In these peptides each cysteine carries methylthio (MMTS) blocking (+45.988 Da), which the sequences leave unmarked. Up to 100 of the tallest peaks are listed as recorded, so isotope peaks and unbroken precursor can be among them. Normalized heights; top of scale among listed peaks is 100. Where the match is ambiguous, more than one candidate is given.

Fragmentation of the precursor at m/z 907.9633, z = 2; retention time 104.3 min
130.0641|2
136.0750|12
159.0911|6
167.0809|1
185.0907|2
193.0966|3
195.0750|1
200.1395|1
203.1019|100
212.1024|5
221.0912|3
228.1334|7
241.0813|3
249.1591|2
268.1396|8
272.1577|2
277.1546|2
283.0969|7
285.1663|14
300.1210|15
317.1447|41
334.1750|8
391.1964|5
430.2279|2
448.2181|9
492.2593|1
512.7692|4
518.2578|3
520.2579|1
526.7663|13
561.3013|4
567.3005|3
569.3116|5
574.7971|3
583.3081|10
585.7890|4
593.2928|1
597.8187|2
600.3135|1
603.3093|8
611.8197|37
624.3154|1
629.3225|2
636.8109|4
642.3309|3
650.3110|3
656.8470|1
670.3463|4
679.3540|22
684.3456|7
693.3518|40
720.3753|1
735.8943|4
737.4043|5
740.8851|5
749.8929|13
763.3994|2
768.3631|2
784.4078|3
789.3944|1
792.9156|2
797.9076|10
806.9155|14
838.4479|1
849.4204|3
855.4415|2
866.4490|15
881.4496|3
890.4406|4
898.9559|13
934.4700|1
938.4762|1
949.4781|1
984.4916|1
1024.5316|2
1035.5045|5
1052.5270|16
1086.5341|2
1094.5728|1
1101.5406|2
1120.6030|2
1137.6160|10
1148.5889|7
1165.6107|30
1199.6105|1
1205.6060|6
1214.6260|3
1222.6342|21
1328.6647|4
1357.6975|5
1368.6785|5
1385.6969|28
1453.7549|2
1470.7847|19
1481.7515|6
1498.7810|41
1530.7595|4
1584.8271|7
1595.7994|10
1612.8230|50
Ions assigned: y2 203.1019, y3 317.1447, y4 430.2279, y5 593.2928, y6 650.3110, y7 763.3994, y8 949.4781, y14 1530.7595, b2 285.1663, b5 567.3005, b6 624.3154, b7 737.4043, b8 866.4490, b9 1052.5270, b9 2+ 526.7663, b10 1165.6107, b10 2+ 583.3081, b11 1222.6342, b11 2+ 611.8197, b12 1385.6969, b12 2+ 693.3518, b13 1498.7810, b13 2+ 749.8929, b14 1612.8230, b14 2+ 806.9155, b15 2+ 855.4415, y2-H2O 185.0907, y3-NH3 300.1210, b2-NH3 268.1396, b7-NH3 720.3753, b8-NH3 849.4204, b9-NH3 1035.5045, b9-NH3 2+ 518.2578, b10-NH3 1148.5889, b10-NH3 2+ 574.7971, b11-NH3 1205.6060, b11-NH3 2+ 603.3093, b12-NH3 1368.6785, b12-H2O 2+ 684.3456, b13-NH3 1481.7515, b13-H2O 2+ 740.8851, b14-NH3 1595.7994, b14-H2O 2+ 797.9076, a8 838.4479, a9 1024.5316, a10 1137.6160, a12 1357.6975, a13 1470.7847, a14 1584.8271, precursor-H2O 2+ 898.9559, int. GY-CO 193.0966, int. IN-CO 200.1395, int. NP 212.1024, int. GY 221.0912, int. IN 228.1334, int. YI-CO 249.1591, int. YI 277.1546, int. IGY 334.1750, int. YIN 391.1964, int. GYIN 448.2181, int. WIGY 520.2579, imm. Y 136.0750, imm. W 159.0911
Best match: QRPGQGLEWIGYINPS (secure)
PTMs: none
Theoretical neutral mass: 1813.9111 Da
Mass error: +0.5 ppm
Cleavages seen: 12 of 15
Precursor neutral mass: 1813.912 Da
Peptide ends: one end was not made by the enzyme
Residues whose order the peaks leave open: Q1-R2, P3-Q5

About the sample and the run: Enzyme: trypsin. Instrument for these spectra: LTQ Orbitrap Elite.